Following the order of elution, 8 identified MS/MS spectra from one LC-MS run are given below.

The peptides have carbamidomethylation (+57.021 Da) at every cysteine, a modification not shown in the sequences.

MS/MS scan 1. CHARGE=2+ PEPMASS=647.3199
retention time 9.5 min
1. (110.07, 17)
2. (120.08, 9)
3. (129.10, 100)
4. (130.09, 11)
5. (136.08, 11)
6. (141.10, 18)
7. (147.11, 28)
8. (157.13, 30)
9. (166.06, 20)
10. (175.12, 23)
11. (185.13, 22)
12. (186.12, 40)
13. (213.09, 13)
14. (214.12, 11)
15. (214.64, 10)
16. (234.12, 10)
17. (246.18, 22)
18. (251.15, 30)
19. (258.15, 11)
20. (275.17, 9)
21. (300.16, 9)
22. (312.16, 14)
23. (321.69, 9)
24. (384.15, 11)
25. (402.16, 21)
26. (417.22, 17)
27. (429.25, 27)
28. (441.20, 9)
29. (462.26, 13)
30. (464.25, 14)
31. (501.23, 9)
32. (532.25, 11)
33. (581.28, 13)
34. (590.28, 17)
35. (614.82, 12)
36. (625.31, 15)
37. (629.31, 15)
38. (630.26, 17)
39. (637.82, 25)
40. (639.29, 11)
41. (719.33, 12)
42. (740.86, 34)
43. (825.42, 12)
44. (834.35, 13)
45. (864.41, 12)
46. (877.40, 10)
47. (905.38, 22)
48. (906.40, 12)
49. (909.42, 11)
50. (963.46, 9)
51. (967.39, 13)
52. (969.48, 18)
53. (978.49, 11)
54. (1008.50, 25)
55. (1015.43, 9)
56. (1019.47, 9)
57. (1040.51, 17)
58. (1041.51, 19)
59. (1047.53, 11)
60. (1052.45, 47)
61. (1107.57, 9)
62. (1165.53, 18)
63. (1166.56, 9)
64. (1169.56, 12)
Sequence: KLFADAEDEQK (confidence 0.99)
Error: +0.3 ppm
Annotated peaks: 120.08: immonium F, 129.10: y1-18, 130.09: y1-17, 147.11: y1, 258.15: y2-17, 275.17: y2, 501.23: y4-18, 719.33: y6, 834.35: y7, 905.38: y8, 1019.47: b9, 1052.45: y9, 1165.53: y10

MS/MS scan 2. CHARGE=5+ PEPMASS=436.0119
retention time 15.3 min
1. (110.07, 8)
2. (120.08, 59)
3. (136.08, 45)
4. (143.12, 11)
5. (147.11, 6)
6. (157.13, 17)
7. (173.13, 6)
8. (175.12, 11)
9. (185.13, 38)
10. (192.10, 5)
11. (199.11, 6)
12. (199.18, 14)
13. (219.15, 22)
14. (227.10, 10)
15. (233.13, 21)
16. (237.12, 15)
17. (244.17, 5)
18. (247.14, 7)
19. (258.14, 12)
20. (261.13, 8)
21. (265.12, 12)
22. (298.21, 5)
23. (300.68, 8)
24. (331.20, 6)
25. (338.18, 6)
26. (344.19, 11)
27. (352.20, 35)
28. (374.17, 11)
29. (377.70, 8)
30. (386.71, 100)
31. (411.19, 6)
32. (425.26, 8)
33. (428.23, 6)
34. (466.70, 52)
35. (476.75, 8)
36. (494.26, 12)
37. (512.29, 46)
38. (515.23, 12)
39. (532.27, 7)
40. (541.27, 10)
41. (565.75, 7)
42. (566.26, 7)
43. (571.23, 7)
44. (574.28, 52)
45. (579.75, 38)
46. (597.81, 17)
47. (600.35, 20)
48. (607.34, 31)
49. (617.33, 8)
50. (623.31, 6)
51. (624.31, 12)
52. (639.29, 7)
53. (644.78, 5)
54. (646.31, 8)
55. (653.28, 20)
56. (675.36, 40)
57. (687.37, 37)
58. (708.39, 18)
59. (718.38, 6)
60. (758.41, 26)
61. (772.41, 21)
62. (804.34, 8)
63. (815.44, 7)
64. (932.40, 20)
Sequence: GQQHSHEQPEFVPYSHLR (confidence 0.99)
Error: -0.7 ppm
Annotated peaks: 110.07: immonium H, 120.08: immonium F, 136.08: immonium Y, 175.12: y1, 199.11: PE-28 internal, 219.15: FV-28 internal, 227.10: PE internal, 233.13: PY-28 internal, 247.14: FV internal, 258.14: y6^3, 261.13: PY internal, 338.18: y5^2, 374.17: PEF internal, 377.70: y6-18^2, 386.71: y6^2, 425.26: y3, 466.70: b8^2, 512.29: y4, 515.23: b9^2, 571.23: b10-17^2, 579.75: b10^2, 644.78: b11-17^2, 653.28: b11^2, 675.36: y5, 772.41: y6, 804.34: b7, 932.40: b8

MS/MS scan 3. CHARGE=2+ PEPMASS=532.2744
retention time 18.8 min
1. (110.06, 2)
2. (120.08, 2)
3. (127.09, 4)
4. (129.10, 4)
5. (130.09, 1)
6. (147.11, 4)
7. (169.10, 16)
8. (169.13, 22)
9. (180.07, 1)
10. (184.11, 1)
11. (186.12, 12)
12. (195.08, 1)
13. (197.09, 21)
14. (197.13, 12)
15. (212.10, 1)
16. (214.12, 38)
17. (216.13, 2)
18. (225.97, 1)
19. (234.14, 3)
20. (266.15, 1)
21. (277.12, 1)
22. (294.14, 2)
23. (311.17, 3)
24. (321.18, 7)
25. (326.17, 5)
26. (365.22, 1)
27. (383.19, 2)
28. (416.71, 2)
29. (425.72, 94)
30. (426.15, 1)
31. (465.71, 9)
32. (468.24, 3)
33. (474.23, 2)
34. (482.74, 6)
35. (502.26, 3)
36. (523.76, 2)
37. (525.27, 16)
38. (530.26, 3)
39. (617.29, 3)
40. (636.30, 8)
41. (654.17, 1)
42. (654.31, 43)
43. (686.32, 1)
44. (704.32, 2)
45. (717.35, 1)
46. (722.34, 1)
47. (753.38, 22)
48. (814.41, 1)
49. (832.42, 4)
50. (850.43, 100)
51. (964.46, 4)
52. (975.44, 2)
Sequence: VNPVEGFSSK (confidence 0.99)
Error: -0.3 ppm
Annotated peaks: 120.08: immonium F, 129.10: y1-18, 130.09: y1-17, 147.11: y1, 169.13: PV-28 internal, 184.11: NP-28 internal, 186.12: a2, 197.09: b2-17, 197.13: PV internal, 212.10: NP internal, 214.12: b2, 216.13: y2-18, 234.14: y2, 294.14: b3-17, 311.17: b3, 321.18: y3, 326.17: PVE internal, 383.19: PVEG internal, 416.71: y8-18^2, 425.72: y8^2, 468.24: y4, 474.23: y9-17^2, 482.74: y9^2, 523.76: prec-17^2, 525.27: y5, 530.26: PVEGF internal, 617.29: PVEGFS internal, 636.30: y6-18, 654.31: y6, 753.38: y7, 832.42: y8-18, 850.43: y8

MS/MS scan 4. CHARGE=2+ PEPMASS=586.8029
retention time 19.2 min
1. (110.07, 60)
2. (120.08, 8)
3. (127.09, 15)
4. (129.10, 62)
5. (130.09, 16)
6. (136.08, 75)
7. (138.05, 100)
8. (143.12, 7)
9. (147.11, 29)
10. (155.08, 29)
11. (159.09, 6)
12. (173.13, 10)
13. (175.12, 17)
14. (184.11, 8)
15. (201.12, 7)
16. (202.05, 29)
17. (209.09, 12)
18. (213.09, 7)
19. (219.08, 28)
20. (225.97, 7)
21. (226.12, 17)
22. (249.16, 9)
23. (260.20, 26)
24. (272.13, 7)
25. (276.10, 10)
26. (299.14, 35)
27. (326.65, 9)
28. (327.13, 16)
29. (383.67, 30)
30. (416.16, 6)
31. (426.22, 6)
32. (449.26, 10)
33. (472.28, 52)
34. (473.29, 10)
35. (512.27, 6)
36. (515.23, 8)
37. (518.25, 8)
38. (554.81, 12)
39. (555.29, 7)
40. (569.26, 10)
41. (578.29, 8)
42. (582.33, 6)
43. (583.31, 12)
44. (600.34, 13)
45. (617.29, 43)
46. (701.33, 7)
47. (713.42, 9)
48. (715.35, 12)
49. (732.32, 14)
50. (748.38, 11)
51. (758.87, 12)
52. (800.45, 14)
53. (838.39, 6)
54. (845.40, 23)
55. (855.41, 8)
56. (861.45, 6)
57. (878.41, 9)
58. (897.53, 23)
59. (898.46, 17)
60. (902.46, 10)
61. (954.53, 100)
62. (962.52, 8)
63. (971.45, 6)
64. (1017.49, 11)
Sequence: AM(ox)GPSIQPDIK (confidence 0.99)
Error: +0.5 ppm
Annotated peaks: 129.10: y1-18, 130.09: y1-17, 147.11: y1, 155.08: b2-64, 219.08: b2, 260.20: y2, 276.10: b3, 449.26: y8^2, 472.28: y4, 554.81: prec-64^2, 578.29: prec-17^2, 582.33: y5-18, 583.31: y5-17, 600.34: y5, 701.33: b7, 713.42: y6, 800.45: y7, 954.53: y9

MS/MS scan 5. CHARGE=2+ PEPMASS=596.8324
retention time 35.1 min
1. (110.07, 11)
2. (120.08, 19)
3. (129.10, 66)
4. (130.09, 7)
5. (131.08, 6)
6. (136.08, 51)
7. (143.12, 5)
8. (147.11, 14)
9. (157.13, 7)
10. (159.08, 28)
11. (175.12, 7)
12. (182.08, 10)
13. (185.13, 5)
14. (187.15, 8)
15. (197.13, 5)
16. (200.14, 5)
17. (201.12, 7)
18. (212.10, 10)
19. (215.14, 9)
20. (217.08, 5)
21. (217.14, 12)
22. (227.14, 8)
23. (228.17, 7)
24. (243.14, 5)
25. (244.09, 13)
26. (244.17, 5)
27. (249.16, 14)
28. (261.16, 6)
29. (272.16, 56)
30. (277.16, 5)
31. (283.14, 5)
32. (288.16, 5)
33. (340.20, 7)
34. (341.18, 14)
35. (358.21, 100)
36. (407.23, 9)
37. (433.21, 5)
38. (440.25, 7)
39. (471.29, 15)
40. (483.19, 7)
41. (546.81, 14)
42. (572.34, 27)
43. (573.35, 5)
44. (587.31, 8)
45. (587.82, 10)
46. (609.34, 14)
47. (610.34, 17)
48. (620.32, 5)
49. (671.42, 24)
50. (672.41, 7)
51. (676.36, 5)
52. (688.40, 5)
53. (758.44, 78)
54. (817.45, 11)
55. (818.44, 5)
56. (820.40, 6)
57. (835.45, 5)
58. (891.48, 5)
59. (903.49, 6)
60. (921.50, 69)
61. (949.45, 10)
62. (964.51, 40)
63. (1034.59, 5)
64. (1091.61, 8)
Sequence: TGLYSVTLPNK (confidence 0.99)
Error: +0.3 ppm
Annotated peaks: 129.10: y1-18, 130.09: y1-17, 131.08: a2, 136.08: immonium Y, 147.11: y1, 159.08: b2, 187.15: TL-28 internal, 197.13: TL-18 internal, 201.12: VT internal, 212.10: PN internal, 215.14: TL internal, 244.17: a3, 249.16: LY-28 internal, 261.16: y2, 272.16: b3, 277.16: LY internal, 288.16: SVT internal, 340.20: y3-18, 341.18: y3-17, 358.21: y3, 471.29: y4, 572.34: y5, 587.82: prec-18^2, 671.42: y6, 758.44: y7, 817.45: b8-18, 835.45: b8, 903.49: y8-18, 921.50: y8, 1034.59: y9, 1091.61: y10

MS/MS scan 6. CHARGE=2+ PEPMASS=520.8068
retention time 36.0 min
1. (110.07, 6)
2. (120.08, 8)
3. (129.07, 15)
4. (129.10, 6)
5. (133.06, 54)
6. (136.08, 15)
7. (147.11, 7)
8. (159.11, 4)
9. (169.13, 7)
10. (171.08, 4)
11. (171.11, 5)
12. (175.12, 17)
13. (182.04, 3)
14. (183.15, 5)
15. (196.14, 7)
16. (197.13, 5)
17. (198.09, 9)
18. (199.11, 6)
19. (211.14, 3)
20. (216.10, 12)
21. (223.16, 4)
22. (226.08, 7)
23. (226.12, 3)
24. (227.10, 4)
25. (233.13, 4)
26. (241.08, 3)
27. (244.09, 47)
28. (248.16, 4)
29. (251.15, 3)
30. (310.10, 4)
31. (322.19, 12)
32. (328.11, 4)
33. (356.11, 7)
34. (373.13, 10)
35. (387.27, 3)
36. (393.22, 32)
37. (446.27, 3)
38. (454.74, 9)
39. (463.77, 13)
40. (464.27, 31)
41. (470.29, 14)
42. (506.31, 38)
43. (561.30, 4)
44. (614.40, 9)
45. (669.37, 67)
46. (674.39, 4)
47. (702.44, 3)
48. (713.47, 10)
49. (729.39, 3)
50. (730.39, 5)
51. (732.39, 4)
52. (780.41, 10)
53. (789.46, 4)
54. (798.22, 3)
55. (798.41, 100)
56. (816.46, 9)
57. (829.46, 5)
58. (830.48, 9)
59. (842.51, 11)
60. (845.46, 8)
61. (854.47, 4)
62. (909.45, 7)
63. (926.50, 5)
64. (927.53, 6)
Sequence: TPEVNIVLR (confidence 0.90)
Error: -3.4 ppm
Annotated peaks: 171.11: a2, 175.12: y1, 199.11: b2, 387.27: y3, 470.29: y8^2, 614.40: y5, 713.47: y6, 842.51: y7

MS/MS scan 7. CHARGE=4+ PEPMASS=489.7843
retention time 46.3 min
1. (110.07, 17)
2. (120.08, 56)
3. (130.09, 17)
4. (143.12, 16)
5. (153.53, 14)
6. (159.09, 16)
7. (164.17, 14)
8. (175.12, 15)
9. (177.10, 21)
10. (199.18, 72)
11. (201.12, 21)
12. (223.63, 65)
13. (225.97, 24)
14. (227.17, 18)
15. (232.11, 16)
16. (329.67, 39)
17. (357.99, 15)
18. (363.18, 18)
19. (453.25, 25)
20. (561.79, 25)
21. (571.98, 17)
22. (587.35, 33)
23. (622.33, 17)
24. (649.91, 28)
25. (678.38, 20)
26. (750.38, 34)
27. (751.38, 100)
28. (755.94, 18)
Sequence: RPLILQLVHIDPDDRR (confidence 0.90)
Error: +0.8 ppm
Annotated peaks: 110.07: immonium H, 175.12: y1, 223.63: y3^2, 329.67: y5^2, 561.79: y9^2, 649.91: b11^2, 755.94: b13^2

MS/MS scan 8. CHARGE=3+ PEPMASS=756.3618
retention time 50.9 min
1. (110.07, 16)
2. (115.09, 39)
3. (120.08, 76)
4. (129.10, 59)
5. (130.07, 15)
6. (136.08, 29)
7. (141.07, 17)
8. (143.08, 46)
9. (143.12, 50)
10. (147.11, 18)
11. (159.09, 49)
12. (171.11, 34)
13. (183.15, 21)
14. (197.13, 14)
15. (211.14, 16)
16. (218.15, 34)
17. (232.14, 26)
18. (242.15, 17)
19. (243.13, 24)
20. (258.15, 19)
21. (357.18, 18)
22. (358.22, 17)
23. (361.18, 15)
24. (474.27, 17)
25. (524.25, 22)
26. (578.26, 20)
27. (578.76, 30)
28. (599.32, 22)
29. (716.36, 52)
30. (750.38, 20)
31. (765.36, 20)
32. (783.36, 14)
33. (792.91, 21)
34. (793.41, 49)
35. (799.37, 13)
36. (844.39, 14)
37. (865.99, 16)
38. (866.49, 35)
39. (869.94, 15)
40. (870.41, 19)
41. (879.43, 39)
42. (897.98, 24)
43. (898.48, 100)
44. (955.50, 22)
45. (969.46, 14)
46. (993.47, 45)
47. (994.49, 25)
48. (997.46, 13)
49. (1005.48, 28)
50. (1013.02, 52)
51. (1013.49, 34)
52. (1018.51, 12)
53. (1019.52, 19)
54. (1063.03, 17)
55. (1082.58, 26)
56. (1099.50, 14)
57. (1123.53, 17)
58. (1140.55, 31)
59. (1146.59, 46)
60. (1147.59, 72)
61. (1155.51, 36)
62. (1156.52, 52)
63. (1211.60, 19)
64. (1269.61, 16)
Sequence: GLSPGPGFSGQAAFNYNQLEGR (confidence 0.90)
Error: -5.8 ppm
Annotated peaks: 120.08: immonium F, 136.08: immonium Y, 143.12: a2, 171.11: b2, 232.14: y2, 258.15: b3, 361.18: y3, 474.27: y4, 716.36: y6, 879.43: y7, 993.47: y8, 1005.48: y19^2, 1123.53: y9-17, 1140.55: y9, 1211.60: y10

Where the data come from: Species sampled: Scophthalmus maximus. The sample: material: liver lipid droplets; time: 48 hours post-injection; treatment: PBS injection (control). Proteolysis: trypsin. The fragmentation method was HCD, and the measurements were made on Q Exactive HF.